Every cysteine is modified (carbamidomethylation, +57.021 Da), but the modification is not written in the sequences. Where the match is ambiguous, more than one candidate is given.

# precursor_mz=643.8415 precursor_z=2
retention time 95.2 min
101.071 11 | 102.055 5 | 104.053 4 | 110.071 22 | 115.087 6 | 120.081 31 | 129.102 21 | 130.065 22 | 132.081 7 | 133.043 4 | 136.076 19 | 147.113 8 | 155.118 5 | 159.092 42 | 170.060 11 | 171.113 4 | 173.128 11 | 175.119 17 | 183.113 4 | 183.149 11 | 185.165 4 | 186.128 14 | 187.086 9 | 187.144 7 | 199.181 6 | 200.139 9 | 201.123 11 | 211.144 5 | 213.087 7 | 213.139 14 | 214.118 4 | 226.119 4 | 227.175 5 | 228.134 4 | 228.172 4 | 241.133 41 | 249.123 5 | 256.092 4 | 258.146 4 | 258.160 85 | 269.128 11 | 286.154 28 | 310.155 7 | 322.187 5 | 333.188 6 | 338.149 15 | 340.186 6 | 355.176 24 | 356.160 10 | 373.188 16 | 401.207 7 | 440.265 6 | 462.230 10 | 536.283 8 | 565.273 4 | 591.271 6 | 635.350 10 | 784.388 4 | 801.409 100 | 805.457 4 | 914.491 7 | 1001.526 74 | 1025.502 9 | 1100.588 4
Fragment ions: y_1 at 175.12, y_3 at 333.19, y_4 at 462.23, y_5 at 591.27, y_7 at 801.41, y_7²⁺ at 401.21, y_8 at 914.49, y_9 at 1001.53, y_10 at 1100.59, b_2 at 286.15, b_3 at 373.19, y_7-NH3 at 784.39, b_3-H2O at 355.18, a_2 at 258.16, internal-SL-CO at 173.13, internal-SL-H2O at 183.11, internal-LP-CO at 183.15, internal-SL at 201.12, internal-LP at 211.14, internal-PLE at 340.19, imm E at 102.06, imm W at 159.09
Interpretation: WVSLPLEEASR
Est. probability: 0.99
Monoisotopic mass: 1285.6667 Da; Matched intensity: 54%; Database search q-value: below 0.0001; Observed mass: 1285.668 Da; Order not shown by the fragments: P5-L6, A9-S10

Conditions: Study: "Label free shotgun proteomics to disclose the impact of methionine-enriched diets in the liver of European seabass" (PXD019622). The sample derives from Dicentrarchus labrax. Recorded for this sample: material: liver; time: 85 days of feeding. The digesting enzyme was trypsin. MS/MS acquired on Q Exactive.